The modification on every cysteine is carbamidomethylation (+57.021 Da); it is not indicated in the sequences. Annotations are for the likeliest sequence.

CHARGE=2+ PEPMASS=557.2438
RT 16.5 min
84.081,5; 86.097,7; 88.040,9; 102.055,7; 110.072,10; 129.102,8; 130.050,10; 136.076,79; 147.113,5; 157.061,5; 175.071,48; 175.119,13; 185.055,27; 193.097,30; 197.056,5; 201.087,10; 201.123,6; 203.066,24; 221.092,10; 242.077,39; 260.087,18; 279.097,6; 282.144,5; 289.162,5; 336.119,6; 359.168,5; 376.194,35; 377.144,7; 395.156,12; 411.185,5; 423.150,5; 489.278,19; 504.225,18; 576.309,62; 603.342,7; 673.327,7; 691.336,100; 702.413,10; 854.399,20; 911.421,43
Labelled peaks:
175.119 y(1) +R
289.162 y(2) +N
376.194 y(3) +S
489.278 y(4) +L
576.309 y(5) +S
691.336 y(6) +D
854.399 y(7) +Y
911.421 y(8) +G
203.066 b(2) +DS
260.087 b(3) +G
423.150 b(4) +Y
359.168 y(3)-NH3
673.327 y(6)-H2O
185.055 b(2)-H2O
242.077 b(3)-H2O
88.040 a(1)
175.071 a(2)
395.156 a(4)
193.097 int GY-CO
201.123 int SL
221.092 int GY
279.097 int YD
336.119 int GYD
86.097 immonium L/I
136.076 immonium Y
Best candidate: DSGYDSLSNR
Assignment confidence: almost certain, 99%
Molecular formula: C44H68N14O20
Monoisotopic mass: 1112.4734 Da
Precursor mass error: -0.3 ppm
Bonds covered: 8 of 9
Protein: Ras and Rab interactor 2 (RIN2, Q8WYP3)
Location: 74-83
Organism: Homo sapiens
Precursor neutral mass: 1112.473 Da
Stretches of unproven order: D1-S2

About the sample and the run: The specimen is from Homo sapiens. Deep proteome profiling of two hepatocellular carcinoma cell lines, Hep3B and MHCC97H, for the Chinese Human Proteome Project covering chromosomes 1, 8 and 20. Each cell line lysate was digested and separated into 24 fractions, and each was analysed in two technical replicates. Fragmentation method: HCD.